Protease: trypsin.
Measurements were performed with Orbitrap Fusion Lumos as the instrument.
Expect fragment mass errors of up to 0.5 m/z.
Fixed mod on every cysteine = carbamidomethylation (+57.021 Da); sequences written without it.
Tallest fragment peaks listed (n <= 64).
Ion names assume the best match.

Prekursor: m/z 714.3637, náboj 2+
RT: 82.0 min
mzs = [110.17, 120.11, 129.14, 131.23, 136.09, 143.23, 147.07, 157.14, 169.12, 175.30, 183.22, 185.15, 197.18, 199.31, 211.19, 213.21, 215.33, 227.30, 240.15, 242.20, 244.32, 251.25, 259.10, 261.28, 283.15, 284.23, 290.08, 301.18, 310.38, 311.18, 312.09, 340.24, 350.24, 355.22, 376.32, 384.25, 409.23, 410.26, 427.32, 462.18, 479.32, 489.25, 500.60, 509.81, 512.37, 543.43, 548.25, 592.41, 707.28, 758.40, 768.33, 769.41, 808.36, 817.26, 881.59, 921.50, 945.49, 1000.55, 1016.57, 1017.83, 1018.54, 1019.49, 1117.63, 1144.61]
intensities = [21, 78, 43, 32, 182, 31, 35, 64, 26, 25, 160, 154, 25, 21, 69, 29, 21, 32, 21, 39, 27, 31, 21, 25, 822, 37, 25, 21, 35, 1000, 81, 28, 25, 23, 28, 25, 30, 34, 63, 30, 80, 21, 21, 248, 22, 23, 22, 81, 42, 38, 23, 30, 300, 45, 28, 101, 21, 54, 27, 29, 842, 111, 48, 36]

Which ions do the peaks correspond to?
147.07 [y1]; 261.28 [y3]; 707.28 [y6]; 808.36 [y7]; 921.50 [y8]; 1018.54 [y9]; 509.81 [y9^2]; 1117.63 [y10]; 311.18 [b2]; 410.26 [b3]; 129.14 [y1-H2O]; 462.18 [y4-NH3]; 1000.55 [y9-H2O]; 489.25 [b4-H2O]; 283.15 [a2]; 479.32 [y4 or a4]; 592.41 [y5 or a5]; 120.11 [immonium F]; 1019.49 [y9 13C]

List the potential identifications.
#1 YFVPITDLW(diox)GGK | 90%

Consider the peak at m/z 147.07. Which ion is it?
The ion at m/z 147.07 is y1, corresponding to the last residue (K), charge 1+.

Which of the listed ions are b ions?
b2 and b3.